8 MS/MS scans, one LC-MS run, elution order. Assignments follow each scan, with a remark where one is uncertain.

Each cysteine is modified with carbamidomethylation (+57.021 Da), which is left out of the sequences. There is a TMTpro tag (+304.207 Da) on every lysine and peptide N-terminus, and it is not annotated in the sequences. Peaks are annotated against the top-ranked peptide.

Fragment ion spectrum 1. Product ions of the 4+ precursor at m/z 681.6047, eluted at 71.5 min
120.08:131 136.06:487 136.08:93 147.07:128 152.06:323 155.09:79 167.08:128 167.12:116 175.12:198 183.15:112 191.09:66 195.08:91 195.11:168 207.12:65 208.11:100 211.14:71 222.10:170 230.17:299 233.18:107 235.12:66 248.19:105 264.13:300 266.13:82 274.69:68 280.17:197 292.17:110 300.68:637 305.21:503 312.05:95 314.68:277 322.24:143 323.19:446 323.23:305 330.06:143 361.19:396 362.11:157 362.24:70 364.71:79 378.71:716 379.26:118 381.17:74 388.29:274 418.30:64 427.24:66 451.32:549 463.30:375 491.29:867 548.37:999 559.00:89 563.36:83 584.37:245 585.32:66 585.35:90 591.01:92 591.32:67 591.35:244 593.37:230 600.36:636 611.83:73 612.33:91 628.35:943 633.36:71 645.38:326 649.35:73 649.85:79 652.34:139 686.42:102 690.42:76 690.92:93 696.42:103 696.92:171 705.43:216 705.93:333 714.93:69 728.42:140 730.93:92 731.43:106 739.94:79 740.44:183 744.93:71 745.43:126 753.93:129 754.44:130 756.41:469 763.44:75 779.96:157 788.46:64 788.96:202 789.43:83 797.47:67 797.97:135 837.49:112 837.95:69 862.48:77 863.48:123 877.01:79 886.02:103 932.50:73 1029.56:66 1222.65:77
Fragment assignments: 451.32 is y1 | 548.37 is y2 | 274.69 is y2(2+) | 649.35 is y8(2+) | 491.29 is b1 | 628.35 is b2 | 314.68 is b2(2+) | 756.41 is b3 | 378.71 is b3(2+) | 427.24 is b4(2+) | 705.43 is y10-H3PO4(2+) | 932.50 is b5-H2O | 1029.56 is b6-H2O | 463.30 is a1 | 600.36 is a2 | 728.42 is a3 | 362.11 is int(PPS(ph)) | 305.21 is cleaved tag | 649.85 is y8(2+)+i | 705.93 is y10-H3PO4(2+)+i
Best hit: WHQPPPS(ph)PLPLRESS(ph)PK picked at isotope +2 - 70% / WHQPPPS(ph)PLPLRES(ph)SPK picked at isotope +2 - 10%
The fragments leave the site open.
Source protein: Male-specific lethal 1 homolog (Msl1, Q6PDM1)

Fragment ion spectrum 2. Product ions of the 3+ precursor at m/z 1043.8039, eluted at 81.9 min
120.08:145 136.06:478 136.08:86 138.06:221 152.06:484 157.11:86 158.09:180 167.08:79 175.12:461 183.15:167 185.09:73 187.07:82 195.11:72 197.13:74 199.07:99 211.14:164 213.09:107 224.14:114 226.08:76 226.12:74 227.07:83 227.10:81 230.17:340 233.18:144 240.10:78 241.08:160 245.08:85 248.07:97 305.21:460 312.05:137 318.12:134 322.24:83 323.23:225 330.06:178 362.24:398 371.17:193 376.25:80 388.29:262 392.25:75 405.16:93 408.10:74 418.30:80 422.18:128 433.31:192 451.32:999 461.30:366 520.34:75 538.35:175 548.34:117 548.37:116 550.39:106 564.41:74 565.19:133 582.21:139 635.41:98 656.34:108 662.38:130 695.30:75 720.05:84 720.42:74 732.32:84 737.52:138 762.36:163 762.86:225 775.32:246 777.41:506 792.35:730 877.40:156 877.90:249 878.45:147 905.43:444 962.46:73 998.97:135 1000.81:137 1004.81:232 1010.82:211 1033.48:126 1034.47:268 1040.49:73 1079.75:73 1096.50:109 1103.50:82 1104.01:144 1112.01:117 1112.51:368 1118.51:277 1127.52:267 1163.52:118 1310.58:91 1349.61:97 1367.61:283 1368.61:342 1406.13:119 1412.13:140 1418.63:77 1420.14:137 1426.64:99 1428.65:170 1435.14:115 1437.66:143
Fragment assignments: 175.12 is y1 | 422.18 is y3 | 582.21 is y4 | 695.30 is y5 | 792.35 is y6 | 905.43 is y7 | 1034.47 is y8 | 1163.52 is y9 | 1310.58 is y10 | 1367.61 is y11 | 762.36 is y12(2+) | 877.40 is y14(2+) | 362.24 is b1 | 461.30 is b2 | 548.34 is b3 | 662.38 is b4 | 777.41 is b5 | 878.45 is b6 | 157.11 is y1-H2O | 158.09 is y1-NH3 | 318.12 is y2-NH3 | 405.16 is y3-NH3 | 565.19 is y4-NH3 | 775.32 is y6-NH3 | 1349.61 is y11-H2O | 1033.48 is y17-NH3(2+) | 433.31 is a2 | 520.34 is a3 | 371.17 is int(PLC) | 408.10 is int(CSC) | 120.08 is imm. F | 305.21 is cleaved tag | 762.86 is y12(2+)+i | 877.90 is y14(2+)+i | 1368.61 is y11+i
Best hit: GVSNDTS(ph)SLETERGFEELPLCSCR picked at isotope +2 - 60% / GVSNDTSS(ph)LETERGFEELPLCSCR picked at isotope +2 - 30%
The fragments leave the site open.
Source protein: Histone-lysine N-methyltransferase EHMT2 (Ehmt2, Q9Z148)

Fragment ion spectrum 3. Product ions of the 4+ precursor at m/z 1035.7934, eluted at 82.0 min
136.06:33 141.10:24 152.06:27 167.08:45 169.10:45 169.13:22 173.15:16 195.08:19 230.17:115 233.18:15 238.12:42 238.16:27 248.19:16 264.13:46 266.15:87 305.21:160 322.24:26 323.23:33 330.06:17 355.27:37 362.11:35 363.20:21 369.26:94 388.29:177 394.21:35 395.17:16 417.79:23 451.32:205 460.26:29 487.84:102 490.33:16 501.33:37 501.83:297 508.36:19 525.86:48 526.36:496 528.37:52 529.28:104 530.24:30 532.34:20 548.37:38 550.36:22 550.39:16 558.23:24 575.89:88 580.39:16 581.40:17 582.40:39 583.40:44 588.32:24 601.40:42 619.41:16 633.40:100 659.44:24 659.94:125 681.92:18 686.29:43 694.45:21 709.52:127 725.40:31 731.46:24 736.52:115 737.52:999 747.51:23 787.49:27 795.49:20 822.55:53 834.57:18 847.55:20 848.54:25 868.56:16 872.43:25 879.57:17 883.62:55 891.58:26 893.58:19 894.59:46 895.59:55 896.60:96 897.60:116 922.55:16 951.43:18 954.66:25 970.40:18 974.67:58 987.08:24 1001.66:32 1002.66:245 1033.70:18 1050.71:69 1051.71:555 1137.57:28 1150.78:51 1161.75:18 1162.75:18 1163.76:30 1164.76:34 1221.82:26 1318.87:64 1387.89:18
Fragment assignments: 451.32 is y1 | 883.62 is y2 | 954.66 is y3 | 1051.71 is y4 | 526.36 is y4(2+) | 1150.78 is y5 | 575.89 is y5(2+) | 1221.82 is y6 | 1318.87 is y7 | 659.94 is y7(2+) | 737.52 is b1 | 369.26 is b1(2+) | 834.57 is b2 | 417.79 is b2(2+) | 1002.66 is b4 | 501.83 is b4(2+) | 550.36 is b5(2+) | 1033.70 is y4-H2O | 1387.89 is y8-H3PO4 | 694.45 is y8-H3PO4(2+) | 787.49 is y9-H3PO4(2+) | 987.08 is y13-H3PO4(2+) | 633.40 is b7-H3PO4(2+) | 681.92 is b8-H3PO4(2+) | 731.46 is b9-H3PO4(2+) | 795.49 is b10-H3PO4(2+) | 709.52 is a1 | 974.67 is a4 | 141.10 is int(PA-CO) | 169.10 is int(PA) | 266.15 is int(PPA) | 362.11 is int(PPS(ph)) | 363.20 is int(PPAP) | 460.26 is int(PPAPP) | 558.23 is int(PPS(ph)PV) | 601.40 is int(PAK) | 686.29 is int(PPS(ph)PVQ) | 868.56 is int(PAVPAK) | 305.21 is cleaved tag
Best hit: KPPAPPS(ph)PVQSQS(ph)PSTNWS(ph)PAVPAKK - 80% / KPPAPPS(ph)PVQS(ph)QSPSTNWS(ph)PAVPAKK - 10%
The fragments leave the site open.
Source protein: Serine/arginine repetitive matrix protein 1 (Srrm1, Q52KI8)

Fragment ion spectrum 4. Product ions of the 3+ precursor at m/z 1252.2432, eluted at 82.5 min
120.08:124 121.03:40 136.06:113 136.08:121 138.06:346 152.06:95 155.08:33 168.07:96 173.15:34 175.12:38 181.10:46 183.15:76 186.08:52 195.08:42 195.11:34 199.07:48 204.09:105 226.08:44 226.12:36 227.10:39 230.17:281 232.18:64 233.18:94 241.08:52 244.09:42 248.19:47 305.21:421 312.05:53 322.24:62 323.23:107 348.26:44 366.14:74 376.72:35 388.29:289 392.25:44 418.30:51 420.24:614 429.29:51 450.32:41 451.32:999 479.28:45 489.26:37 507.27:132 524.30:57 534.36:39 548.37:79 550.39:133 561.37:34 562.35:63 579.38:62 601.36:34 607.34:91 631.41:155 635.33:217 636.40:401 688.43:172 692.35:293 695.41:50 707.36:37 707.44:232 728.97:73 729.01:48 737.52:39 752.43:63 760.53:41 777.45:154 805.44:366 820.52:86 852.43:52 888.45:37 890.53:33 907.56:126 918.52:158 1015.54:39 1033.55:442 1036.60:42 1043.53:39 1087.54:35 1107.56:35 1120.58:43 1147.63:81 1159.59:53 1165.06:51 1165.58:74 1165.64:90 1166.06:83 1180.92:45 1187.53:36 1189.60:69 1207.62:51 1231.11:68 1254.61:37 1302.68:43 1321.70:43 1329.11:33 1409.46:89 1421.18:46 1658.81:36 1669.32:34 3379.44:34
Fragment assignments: 451.32 is y1 | 579.38 is y2 | 636.40 is y3 | 707.44 is y4 | 820.52 is y5 | 907.56 is y6 | 1036.60 is y7 | 1165.64 is y8 | 420.24 is b1 | 507.27 is b2 | 635.33 is b3 | 692.35 is b4 | 805.44 is b5 | 918.52 is b6 | 1033.55 is b7 | 1120.58 is b8 | 1207.62 is b9 | 561.37 is y2-H2O | 562.35 is y2-NH3 | 890.53 is y6-NH3 | 1147.63 is y8-H2O | 489.26 is b2-H2O | 1015.54 is b7-H2O | 1189.60 is b9-H2O | 1302.68 is b10-H2O | 392.25 is a1 | 479.28 is a2 | 607.34 is a3 | 777.45 is a5 | 305.21 is cleaved tag
Best hit: DSQGLLDSSLM(ox)ASGTAS(ph)RS(ph)EDEESLAGQK picked at isotope +1 - 20% / DSQGLLDSSLM(ox)AS(ph)GTASRS(ph)EDEESLAGQK picked at isotope +1 - 20% / DSQGLLDSSLM(ox)AS(ph)GTAS(ph)RSEDEESLAGQK picked at isotope +1 - 15% / DSQGLLDSSLM(ox)ASGT(ph)ASRS(ph)EDEESLAGQK picked at isotope +1 - 10%
The fragments leave the site open.

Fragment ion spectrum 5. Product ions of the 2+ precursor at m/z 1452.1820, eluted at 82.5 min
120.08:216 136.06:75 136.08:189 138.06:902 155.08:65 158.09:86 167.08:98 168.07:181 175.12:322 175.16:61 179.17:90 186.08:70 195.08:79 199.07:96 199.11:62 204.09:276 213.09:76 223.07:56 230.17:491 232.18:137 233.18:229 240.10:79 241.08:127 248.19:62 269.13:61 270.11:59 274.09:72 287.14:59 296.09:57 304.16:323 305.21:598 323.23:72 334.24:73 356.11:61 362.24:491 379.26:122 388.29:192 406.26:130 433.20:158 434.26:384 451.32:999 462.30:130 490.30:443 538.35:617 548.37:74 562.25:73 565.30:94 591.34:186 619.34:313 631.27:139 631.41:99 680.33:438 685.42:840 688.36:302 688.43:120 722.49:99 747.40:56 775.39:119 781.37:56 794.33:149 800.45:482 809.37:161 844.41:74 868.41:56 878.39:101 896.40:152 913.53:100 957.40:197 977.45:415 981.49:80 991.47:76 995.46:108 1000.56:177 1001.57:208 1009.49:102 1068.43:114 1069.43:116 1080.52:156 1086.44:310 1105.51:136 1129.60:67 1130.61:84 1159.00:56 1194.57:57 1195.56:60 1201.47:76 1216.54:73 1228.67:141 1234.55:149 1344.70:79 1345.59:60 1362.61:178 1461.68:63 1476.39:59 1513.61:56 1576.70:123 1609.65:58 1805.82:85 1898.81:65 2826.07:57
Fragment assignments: 451.32 is y1 | 538.35 is y2 | 685.42 is y3 | 800.45 is y4 | 913.53 is y5 | 1000.56 is y6 | 1129.60 is y7 | 1228.67 is y8 | 362.24 is b1 | 490.30 is b2 | 619.34 is b3 | 688.36 is b4-H3PO4 | 775.39 is b5-H3PO4 | 977.45 is b7-H3PO4 | 1105.51 is b8-H3PO4 | 1234.55 is b9-H3PO4 | 1362.61 is b10-H3PO4 | 1461.68 is b11-H3PO4 | 1576.70 is b12-H3PO4 | 334.24 is a1 | 462.30 is a2 | 591.34 is a3 | 120.08 is imm. F | 305.21 is cleaved tag | 1001.57 is y6+i | 1130.61 is y7+i
Best hit: GQES(ph)SSDQEQVDVESIDFSK picked at isotope +1 - 50% / GQESSS(ph)DQEQVDVESIDFSK picked at isotope +1 - 25% / GQESS(ph)SDQEQVDVESIDFSK picked at isotope +1 - 25%
The fragments leave the site open.
Source protein: Chromosome alignment-maintaining phosphoprotein 1 (Champ1, Q8K327)

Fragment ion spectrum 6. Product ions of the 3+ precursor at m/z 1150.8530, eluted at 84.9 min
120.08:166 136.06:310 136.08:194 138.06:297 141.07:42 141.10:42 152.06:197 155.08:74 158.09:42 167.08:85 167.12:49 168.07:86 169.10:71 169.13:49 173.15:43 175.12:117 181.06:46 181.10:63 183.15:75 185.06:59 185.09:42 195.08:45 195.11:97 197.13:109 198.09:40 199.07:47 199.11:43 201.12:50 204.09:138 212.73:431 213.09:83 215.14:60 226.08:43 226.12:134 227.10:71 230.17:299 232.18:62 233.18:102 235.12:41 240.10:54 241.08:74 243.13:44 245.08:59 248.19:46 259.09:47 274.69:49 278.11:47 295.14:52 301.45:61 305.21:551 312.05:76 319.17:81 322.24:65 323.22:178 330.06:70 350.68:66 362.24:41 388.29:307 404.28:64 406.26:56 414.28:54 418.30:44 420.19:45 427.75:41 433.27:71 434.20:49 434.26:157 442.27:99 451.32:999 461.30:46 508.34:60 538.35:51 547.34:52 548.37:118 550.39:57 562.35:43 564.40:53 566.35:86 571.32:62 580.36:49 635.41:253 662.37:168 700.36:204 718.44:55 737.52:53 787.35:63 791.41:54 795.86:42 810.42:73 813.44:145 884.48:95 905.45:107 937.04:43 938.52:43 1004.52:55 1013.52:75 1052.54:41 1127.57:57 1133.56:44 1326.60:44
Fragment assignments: 451.32 is y1 | 566.35 is y2 | 810.42 is y4 | 1052.54 is y6 | 434.26 is b1 | 547.34 is b2 | 662.37 is b3 | 791.41 is b4 | 905.45 is b5 | 1004.52 is b6 | 1133.56 is b7 | 406.26 is a1 | 120.08 is imm. F | 136.08 is imm. Y | 305.21 is cleaved tag
Best hit: ELDENVEY(ph)EERESEFDIEDEDK picked at isotope +1 - 65% / ELDENVEYEERES(ph)EFDIEDEDK picked at isotope +1 - 30%
The fragments leave the site open.
Source protein: Retinoblastoma-binding protein 5 (Rbbp5, Q8BX09)

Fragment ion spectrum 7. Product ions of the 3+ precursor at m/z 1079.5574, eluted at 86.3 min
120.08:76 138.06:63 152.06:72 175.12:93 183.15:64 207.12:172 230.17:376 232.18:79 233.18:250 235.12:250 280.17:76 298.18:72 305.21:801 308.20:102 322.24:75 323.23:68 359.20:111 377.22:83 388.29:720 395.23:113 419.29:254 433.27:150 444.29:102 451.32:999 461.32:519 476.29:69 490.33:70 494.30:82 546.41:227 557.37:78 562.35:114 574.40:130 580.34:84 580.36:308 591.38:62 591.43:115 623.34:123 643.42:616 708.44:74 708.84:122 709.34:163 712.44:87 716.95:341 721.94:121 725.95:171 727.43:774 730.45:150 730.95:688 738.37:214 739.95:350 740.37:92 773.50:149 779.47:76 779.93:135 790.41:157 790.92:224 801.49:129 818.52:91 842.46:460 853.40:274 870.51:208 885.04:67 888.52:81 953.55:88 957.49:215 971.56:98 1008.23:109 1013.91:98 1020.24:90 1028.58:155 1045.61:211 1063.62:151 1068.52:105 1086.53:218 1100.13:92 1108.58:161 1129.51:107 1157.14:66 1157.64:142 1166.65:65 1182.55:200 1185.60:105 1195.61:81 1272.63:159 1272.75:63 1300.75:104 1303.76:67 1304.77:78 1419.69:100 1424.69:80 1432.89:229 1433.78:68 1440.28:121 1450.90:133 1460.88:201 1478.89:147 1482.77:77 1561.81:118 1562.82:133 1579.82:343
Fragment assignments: 451.32 is y1 | 580.36 is y2 | 727.43 is y3 | 842.46 is y4 | 957.49 is y5 | 1086.53 is y6 | 1185.60 is y7 | 1272.63 is y8 | 1482.77 is y10 | 1579.82 is y11 | 790.41 is y11(2+) | 461.32 is b1 | 574.40 is b2 | 562.35 is y2-H2O | 1068.52 is y6-H2O | 1561.81 is y11-H2O | 1195.61 is y16-H2O(2+) | 557.37 is b2-NH3 | 643.42 is b3-H3PO4 | 730.45 is b4-H3PO4 | 801.49 is b5-H3PO4 | 888.52 is b6-H3PO4 | 779.93 is b9-H3PO4(2+) | 546.41 is a2 | 280.17 is int(PLS-H2O) | 298.18 is int(PLS) | 308.20 is int(PPL) | 395.23 is int(PPLS) | 494.30 is int(PPLSV) | 623.34 is int(PPLSVE) | 120.08 is imm. F | 305.21 is cleaved tag | 790.92 is y11(2+)+i | 1562.82 is y11-H2O+i
Best hit: RLS(ph)SAST(ph)GKPPLSVEDDFEK picked at isotope +1 - 40% / RLSSAS(ph)T(ph)GKPPLSVEDDFEK picked at isotope +1 - 35% / RLSS(ph)AST(ph)GKPPLSVEDDFEK picked at isotope +1 - 20%
The fragments leave the site open.
Source protein: Zinc finger CCCH domain-containing protein 11A (Zc3h11a, Q6NZF1)

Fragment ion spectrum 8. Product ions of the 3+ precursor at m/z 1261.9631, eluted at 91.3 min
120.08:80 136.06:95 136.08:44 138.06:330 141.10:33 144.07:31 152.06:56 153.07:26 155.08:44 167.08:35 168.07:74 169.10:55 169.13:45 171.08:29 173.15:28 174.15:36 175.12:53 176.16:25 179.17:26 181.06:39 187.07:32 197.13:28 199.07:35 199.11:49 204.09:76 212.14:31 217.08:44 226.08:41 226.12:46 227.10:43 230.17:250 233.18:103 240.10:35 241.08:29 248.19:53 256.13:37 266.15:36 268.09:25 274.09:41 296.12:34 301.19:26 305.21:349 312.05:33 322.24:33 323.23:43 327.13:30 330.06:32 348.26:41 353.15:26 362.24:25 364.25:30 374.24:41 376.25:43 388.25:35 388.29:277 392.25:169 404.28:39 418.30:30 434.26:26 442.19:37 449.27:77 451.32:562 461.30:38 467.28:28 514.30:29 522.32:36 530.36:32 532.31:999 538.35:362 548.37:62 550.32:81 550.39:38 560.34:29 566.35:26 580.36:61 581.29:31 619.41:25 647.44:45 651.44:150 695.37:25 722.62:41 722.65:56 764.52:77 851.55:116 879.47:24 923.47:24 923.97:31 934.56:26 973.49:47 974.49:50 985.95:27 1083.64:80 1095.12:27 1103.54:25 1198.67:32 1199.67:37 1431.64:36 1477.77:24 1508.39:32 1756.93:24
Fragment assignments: 451.32 is y1 | 538.35 is y2 | 651.44 is y3 | 764.52 is y4 | 851.55 is y5 | 1083.64 is y7 | 1198.67 is y8 | 1756.93 is y14 | 1095.12 is y15(2+) | 392.25 is b1 | 449.27 is b2 | 550.32 is b3 | 532.31 is b3-H2O | 973.49 is b7-H3PO4 | 364.25 is a1 | 522.32 is a3 | 256.13 is int(GTP) | 305.21 is cleaved tag | 974.49 is b7-H3PO4+i | 1199.67 is y8+i
Best hit: SGTPT(ph)QDEM(ox)MDKPTSSSVDTMSLLSK picked at isotope +2 - 35% / SGTPT(ph)QDEMM(ox)DKPTSSSVDTMSLLSK picked at isotope +2 - 35% / SGT(ph)PTQDEM(ox)MDKPTSSSVDTMSLLSK picked at isotope +2 - 25%
The fragments leave the site open.
Source protein: Regulation of nuclear pre-mRNA domain-containing protein 2 (Rprd2, Q6NXI6)

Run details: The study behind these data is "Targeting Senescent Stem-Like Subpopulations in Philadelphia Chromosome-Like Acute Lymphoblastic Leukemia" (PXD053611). Taxonomy: Mus musculus. The sample: run type: fraction series; material: leukemia cells from xenograft; health: CRLF2-rearranged Ph-like B-cell acute lymphoblastic leukemia; treatment: ruxolitinib in vivo; extract: TiO2 phosphopeptide enrichment; mixed channels: ruxolitinib 0, 3, 7, 28, 56 days in two xenograft models; fraction: 3. The proteins had been digested by trypsin. Acquired on Q Exactive HF with HCD.